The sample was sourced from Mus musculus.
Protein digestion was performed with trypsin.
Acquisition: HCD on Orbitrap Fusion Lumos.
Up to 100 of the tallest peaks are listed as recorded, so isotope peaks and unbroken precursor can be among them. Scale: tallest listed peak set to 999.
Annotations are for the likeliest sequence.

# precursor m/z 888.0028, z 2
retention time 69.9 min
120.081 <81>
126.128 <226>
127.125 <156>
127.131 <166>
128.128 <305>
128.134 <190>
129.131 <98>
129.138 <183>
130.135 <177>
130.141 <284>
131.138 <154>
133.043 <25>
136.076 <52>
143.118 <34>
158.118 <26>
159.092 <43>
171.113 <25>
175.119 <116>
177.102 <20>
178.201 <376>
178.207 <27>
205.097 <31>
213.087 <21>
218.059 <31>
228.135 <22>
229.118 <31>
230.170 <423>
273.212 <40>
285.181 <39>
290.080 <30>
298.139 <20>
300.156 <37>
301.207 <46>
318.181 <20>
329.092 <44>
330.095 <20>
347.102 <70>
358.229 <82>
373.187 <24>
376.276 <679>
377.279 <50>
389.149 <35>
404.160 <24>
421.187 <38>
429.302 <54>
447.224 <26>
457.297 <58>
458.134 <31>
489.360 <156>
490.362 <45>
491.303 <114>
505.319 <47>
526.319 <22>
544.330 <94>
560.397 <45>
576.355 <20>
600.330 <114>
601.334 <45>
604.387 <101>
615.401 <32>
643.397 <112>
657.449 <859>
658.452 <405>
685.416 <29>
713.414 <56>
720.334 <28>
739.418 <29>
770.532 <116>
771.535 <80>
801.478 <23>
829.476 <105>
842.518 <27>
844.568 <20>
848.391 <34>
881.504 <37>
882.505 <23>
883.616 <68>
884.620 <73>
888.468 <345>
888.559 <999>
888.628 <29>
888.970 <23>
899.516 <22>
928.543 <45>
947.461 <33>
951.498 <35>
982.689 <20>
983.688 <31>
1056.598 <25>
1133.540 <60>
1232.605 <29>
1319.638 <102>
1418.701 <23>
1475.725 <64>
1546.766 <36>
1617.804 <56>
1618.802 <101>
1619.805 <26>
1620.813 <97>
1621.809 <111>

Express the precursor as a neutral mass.
1773.991 Da, which is the difference m/z − 1.00728 multiplied by 2.

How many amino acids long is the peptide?
Length: 14 residues.

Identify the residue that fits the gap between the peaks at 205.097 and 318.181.
Delta = 113.084; match: leucine or isoleucine (L/I) (residue mass 113.084).

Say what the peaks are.
y4 (657.449), y1 (376.276), cleaved tag (230.170), y4 isotope (658.452), reporter (128.128), reporter (130.141), reporter (126.128), reporter (128.134), reporter (129.138), reporter (130.135), reporter (127.131), y2 (489.360), reporter (127.125), reporter (131.138), y5 (770.532), reporter (129.131), Imm-F (120.081), y5 isotope (771.535), y6 isotope (884.620), internal EGC(cam) (347.102), y6 (883.616), y1 isotope (377.279), y2 isotope (490.362), y3 (560.397), internal EGC(cam)-H2O (329.092), internal GLE (300.156), internal C(cam)EV (389.149), b2 (205.097), b4 (447.224), Imm-C(cam) (133.043), a2 (177.102), y7 (982.689), b3 (318.181), internal EGC(cam)-H2O isotope (330.095)

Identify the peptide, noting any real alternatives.
FGLEGC(cam)EVLIPALK(tmt)
Confidence: 99%

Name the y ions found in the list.
y1, y2, y3, y4, y5, y6 and y7.

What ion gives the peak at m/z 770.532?
The peak at m/z 770.532 comes from y5, that is, the last 5 residues (IPALK), charge 1+.

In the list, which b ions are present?
b2, b3 and b4.